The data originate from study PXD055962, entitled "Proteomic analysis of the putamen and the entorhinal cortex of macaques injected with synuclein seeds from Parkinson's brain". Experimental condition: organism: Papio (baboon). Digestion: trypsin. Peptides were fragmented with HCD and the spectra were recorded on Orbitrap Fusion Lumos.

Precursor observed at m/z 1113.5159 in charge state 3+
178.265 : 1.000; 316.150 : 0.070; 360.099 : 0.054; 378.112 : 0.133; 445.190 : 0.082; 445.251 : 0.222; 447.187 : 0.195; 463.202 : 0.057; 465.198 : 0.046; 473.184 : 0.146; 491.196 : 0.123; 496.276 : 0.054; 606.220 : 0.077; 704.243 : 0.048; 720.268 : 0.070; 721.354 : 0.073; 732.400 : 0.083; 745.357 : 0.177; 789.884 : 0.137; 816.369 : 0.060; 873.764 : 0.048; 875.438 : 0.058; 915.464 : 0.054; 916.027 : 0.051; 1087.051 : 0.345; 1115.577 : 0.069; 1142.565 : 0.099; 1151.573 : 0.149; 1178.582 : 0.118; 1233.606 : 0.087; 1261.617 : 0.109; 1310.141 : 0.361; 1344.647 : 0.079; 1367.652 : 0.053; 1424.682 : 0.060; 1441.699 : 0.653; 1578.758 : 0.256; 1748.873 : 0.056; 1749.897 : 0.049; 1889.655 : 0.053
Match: C(+39.99)FSIDNPGYEPEVVAVHPGGDTVAVGGADGNVR
Confidence: 40%
Lower-ranked matches: none in contention
Observed mass: 3337.526 Da
Ion assignments: [(445.251, "y4"), (745.357, "y8"), (915.464, "y10"), (1115.577, "y12"), (1344.647, "y15"), (1441.699, "y16"), (721.354, "y16(2+)"), (1578.758, "y17"), (789.884, "y17(2+)"), (1748.873, "y19"), (1087.051, "y23(2+)"), (1151.573, "y24(2+)"), (1261.617, "y26(2+)"), (1310.141, "y27(2+)"), (1424.682, "y29(2+)"), (378.112, "b3"), (491.196, "b4"), (606.220, "b5"), (720.268, "b6"), (1142.565, "y24-H2O(2+)"), (360.099, "b3-H2O"), (473.184, "b4-H2O"), (463.202, "a4"), (316.150, "internal SID"), (447.187, "internal PGYE"), (496.276, "internal PEVVA")]